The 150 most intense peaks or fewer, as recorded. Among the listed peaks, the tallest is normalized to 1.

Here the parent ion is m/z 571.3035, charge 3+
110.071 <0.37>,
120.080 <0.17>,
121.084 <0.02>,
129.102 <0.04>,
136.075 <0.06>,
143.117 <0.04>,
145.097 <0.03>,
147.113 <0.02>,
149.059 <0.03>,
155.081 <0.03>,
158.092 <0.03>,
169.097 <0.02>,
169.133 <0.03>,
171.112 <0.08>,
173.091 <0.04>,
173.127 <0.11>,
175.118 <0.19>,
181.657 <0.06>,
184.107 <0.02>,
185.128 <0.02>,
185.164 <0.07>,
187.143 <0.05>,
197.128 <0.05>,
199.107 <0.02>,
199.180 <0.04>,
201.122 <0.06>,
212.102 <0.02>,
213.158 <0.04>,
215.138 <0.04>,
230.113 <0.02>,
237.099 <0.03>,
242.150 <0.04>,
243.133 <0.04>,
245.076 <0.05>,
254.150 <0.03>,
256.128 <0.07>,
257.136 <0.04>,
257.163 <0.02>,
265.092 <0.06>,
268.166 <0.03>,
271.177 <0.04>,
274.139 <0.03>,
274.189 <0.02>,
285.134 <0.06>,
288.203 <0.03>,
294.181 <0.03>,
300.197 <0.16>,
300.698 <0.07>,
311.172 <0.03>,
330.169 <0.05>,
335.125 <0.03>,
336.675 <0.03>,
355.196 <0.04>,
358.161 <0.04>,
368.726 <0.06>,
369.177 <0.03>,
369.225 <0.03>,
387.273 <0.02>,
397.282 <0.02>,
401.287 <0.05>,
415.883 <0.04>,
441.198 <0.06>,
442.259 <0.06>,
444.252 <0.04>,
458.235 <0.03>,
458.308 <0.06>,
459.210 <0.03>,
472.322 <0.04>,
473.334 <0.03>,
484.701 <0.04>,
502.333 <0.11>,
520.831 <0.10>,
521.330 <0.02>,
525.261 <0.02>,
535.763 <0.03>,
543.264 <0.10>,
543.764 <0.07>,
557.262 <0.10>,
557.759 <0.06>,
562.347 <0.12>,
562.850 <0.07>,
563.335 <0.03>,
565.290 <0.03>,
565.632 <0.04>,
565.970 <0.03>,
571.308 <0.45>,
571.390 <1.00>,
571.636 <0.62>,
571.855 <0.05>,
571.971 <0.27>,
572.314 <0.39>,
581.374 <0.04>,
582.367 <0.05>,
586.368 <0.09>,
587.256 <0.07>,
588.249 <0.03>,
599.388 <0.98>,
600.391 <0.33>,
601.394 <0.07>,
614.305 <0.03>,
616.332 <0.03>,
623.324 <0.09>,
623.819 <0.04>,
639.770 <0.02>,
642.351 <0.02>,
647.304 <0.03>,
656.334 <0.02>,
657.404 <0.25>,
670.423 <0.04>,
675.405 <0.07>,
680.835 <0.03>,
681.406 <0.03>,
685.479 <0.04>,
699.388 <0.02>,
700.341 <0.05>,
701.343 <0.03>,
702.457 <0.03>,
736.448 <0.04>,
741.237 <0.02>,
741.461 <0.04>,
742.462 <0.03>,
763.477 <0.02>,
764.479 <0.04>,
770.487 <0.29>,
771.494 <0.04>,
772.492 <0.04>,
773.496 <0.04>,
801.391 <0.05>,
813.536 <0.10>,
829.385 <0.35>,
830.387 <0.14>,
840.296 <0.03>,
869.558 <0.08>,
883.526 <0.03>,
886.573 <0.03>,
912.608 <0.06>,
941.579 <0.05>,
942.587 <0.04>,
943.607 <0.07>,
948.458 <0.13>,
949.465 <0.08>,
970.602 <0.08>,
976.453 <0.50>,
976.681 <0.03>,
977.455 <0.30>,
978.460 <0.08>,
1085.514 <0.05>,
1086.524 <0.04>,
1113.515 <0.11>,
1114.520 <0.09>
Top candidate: [Gln->pyro-Glu]-QGFRDIEFHPTILR
Reliability: 99%
Other contenders: -
Modified residues: cyclisation to pyroglutamate on the N-terminus
Calculated monoisotopic mass: 1710.8842 Da
Precursor mass error: +2.6 ppm
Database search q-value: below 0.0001
From protein: Putative L-lactate dehydrogenase (lldD, P9WND5)
Protein's organism: Mycobacterium tuberculosis
Precursor neutral mass: 1710.889 Da
Peak identities: 110.071 = imm. H, 120.080 = imm. F, 121.084 = imm. F+i, 158.092 = y1-17, 171.112 = internal-PT-28, 175.118 = y1, 187.143 = internal-TI-28, 197.128 = internal-TI-18, 199.107 = internal-PT, 215.138 = internal-TI, 243.133 = internal-IE, 271.177 = y2-17, 285.134 = internal-FH, 288.203 = y2, 300.197 = y5^2, 300.698 = y5^2+i, 358.161 = internal-DIE, 368.726 = y6^2, 369.225 = y6^2+i, 401.287 = y3, 442.259 = y7^2, 502.333 = y4, 557.262 = b9^2, 557.759 = b9^2+i, 565.290 = precursor-18^3, 565.632 = precursor-17^3, 565.970 = precursor-17^3+i, 581.374 = y5-18, 582.367 = y5-17, 587.256 = b5, 599.388 = y5, 600.391 = y5+i, 601.394 = y5+2i, 647.304 = b11-18^2, 700.341 = b6, 701.343 = b6+i, 736.448 = y6, 801.391 = a7, 829.385 = b7, 830.387 = b7+i, 948.458 = a8, 949.465 = a8+i, 976.453 = b8, 977.455 = b8+i, 978.460 = b8+2i, 1085.514 = a9, 1086.524 = a9+i, 1113.515 = b9, 1114.520 = b9+i

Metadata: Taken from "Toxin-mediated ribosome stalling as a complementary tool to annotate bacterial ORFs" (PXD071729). Sample source (organism): Mycobacterium tuberculosis H37Rv. Protein cleavage by trypsin. Acquired on Orbitrap Eclipse.